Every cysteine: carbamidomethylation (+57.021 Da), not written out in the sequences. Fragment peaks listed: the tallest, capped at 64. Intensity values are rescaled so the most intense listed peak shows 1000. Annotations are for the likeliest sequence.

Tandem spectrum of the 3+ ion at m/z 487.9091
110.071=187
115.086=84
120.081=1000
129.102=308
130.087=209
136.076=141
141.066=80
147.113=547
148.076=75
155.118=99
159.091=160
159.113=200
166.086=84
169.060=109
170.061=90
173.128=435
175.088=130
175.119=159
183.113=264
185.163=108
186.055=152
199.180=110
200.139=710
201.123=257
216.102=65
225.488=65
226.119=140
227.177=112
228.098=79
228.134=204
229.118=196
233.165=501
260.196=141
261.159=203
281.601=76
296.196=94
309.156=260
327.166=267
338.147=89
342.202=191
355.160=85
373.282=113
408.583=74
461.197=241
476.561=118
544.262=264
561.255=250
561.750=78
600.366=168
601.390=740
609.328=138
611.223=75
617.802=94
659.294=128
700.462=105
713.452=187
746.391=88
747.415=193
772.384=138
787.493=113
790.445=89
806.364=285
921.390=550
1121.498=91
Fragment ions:
Imm-H 110.07
Imm-F 120.08
y1 175.12
a2 200.14
b2 228.13
y7++ 461.20
y4 544.26
y9++ 561.26
y10++ 617.80
y5 659.29
y6 806.36
y7 921.39
y9 1121.50
Ranking: {"NLLSIDFDHMTR": 0.99}
Mods: none
Elemental formula: C63H100N18O20S
Precursor mass error: -1.9 ppm
Intensity explained: 33%
Bonds covered: 7 of 11
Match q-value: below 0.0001
Organism: Mus musculus
Precursor neutral mass: 1460.705 Da
Residues whose order the peaks leave open: N1-L2, S4-I5, H9-T11

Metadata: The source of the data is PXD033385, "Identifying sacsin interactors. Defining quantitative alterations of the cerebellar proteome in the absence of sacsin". Species listed for the study: Homo sapiens and Mus musculus. The study asks what sacsin, the protein lost in the neurodegenerative ataxia ARSACS, does in neurons. Endogenous sacsin was immunoprecipitated from SH-SY5Y cells differentiated into neurons, with SACS knockout cells as the negative control, to find its interactors. Label-free proteomics compared cerebella of 5-month-old Sacs knockout and wild-type mice (3 each, each injected twice). Recorded for this sample: strain: C57BL/6; material: cerebellum; genotype: wild type; extract: whole tissue lysate (8 M urea); method: Orbitrap Exploris 480. The proteins underwent trypsin digestion. Fragmented using HCD.